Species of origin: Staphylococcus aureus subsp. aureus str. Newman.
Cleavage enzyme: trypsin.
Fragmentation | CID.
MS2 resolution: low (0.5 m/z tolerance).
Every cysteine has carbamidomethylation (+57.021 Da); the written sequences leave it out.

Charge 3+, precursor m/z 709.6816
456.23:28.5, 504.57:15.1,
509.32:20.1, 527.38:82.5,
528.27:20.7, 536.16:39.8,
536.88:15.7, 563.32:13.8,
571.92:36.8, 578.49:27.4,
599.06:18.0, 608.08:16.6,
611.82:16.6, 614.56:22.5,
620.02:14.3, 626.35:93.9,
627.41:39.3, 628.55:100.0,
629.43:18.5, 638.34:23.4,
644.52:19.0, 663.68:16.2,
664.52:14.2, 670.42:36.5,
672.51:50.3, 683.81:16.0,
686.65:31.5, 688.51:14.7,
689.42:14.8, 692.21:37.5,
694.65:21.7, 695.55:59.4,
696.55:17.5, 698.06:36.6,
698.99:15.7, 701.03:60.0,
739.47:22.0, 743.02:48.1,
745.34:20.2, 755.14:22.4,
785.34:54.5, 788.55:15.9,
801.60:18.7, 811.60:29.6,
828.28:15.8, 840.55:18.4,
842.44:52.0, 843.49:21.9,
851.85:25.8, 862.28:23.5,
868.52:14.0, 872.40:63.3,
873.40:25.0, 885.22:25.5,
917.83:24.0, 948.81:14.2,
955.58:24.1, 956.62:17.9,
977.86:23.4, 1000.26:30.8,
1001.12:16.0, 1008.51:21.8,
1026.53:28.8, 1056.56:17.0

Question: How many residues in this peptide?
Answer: It has 18 residues.

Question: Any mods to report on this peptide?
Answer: Nope.

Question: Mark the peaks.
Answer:
509.32 → y4
638.34 → y5 +E
872.40 → y7 +YA
1056.56 → y9 +AL
743.02 → y13 2+
1000.26 → y17 2+
536.16 → b9 2+
571.92 → b10 2+ +A
628.55 → b11 2+ +L
745.34 → b13 2+ +YA
885.22 → y15 2+ or b7
873.40 → y7 iso1

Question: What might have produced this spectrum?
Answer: KDDQRELADALYAEFNTK [near certain]

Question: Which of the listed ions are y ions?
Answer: y4, y5, y7, y9, y13 and y17.

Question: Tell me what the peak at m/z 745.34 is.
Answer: The peak at m/z 745.34 is assigned to b13 2+, which represents the first 13 residues (KDDQRELADALYA), charge 2+.

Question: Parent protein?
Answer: Proline--tRNA ligase (proS, A6QGG3), residues 481 to 498.

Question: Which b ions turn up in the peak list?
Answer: b9, b10, b11 and b13.